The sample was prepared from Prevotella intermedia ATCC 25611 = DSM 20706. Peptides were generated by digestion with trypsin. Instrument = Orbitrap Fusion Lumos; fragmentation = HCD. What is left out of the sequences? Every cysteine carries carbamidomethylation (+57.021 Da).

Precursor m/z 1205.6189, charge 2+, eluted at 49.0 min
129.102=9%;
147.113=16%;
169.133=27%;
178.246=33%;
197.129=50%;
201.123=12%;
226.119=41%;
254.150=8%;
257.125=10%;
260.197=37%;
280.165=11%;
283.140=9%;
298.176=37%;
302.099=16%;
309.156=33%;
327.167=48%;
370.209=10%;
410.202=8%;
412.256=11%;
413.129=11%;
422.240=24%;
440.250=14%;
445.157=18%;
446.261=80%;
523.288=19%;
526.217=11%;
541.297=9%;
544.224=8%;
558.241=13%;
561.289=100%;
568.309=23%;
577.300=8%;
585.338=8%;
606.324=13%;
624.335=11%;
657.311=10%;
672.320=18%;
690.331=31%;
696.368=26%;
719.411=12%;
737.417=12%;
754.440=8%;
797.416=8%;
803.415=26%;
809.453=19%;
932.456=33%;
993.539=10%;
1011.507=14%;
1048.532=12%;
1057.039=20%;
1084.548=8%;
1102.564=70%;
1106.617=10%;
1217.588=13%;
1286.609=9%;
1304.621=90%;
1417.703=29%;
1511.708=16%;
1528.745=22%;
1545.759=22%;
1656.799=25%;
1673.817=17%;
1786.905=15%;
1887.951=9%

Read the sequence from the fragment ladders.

The neutral mass calculated from the precursor m/z 1205.6189 and charge 2+ is 2409.223 Da.

y series (read from the C-terminus; start 19.018, water plus a proton):
y1 147.113: +128.095 = K
y2 260.197: +113.084 = L/I
y(n) 446.261: +186.064 = a gap that fits W, or A + D, or E + G (order open)
y(n) 561.289: +115.028 = D
y(n) 690.331: +129.042 = E
y(n) 803.415: +113.084 = L/I
y(n) 932.456: +129.041 = E
y(n) 1102.564: +170.108 = a gap that fits A + V, or G + L/I (order open)
y(n) 1217.588: +115.024 = D
y(n) 1304.621: +87.033 = S
y(n) 1417.703: +113.082 = L/I
y(n) 1545.759: +128.056 = Q
y(n) 1673.817: +128.058 = Q
y(n) 1786.905: +113.088 = L/I
y(n) 1887.951: +101.046 = T
Difference between MH+ and the last y ion: 522.28 = a gap that this step does not resolve

b series (read from the N-terminus; start 1.007, a proton):
b2 197.129: +196.122 = a gap that fits P + V (order open)
b3 298.176: +101.047 = T
b5 523.288: +225.112 = a gap that fits P + Q (order open)
b6 624.335: +101.047 = T
b7 737.417: +113.082 = L/I
b9 993.539: +256.122 = perhaps Q + Q
b10 1106.617: +113.078 = L/I

Sequence with mass gaps: [196.122]T[225.112]TLQQLSD[170.108]ELED[186.064]LK. Read L as L or I.

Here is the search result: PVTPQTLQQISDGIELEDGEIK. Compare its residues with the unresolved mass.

196.122: PV, 196.121 by calculation
225.112: PQ, 225.111 by calculation
170.108: GI, 170.106 by calculation
186.064: GE, 186.064 by calculation
Whole peptide: calculated 2409.227 Da, measured 2409.223.

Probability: 0.99
Assignments:
129.102 → y1-H2O
147.113 → y1
169.133 → a2
197.129 → b2
201.123 → int(VT)
226.119 → int(PQ)
257.125 → int(QQ)
260.197 → y2
280.165 → b3-H2O
298.176 → b3
302.099 → int(EDG)
309.156 → int(TPQ-H2O)
327.167 → int(TPQ)
370.209 → int(LQQ)
440.250 → int(PQTL)
446.261 → y4
523.288 → b5
561.289 → y5
568.309 → int(PQTLQ)
606.324 → b6-H2O
624.335 → b6
672.320 → y6-H2O
690.331 → y6
696.368 → int(PQTLQQ)
719.411 → b7-H2O
737.417 → b7
803.415 → y7
932.456 → y8
993.539 → b9
1048.532 → y19-NH3 2+
1057.039 → y19 2+
1084.548 → y10-H2O
1102.564 → y10
1106.617 → b10
1217.588 → y11
1286.609 → y12-H2O
1304.621 → y12
1417.703 → y13
1528.745 → y14-NH3
1545.759 → y14
1656.799 → y15-NH3
1673.817 → y15
1786.905 → y16
1887.951 → y17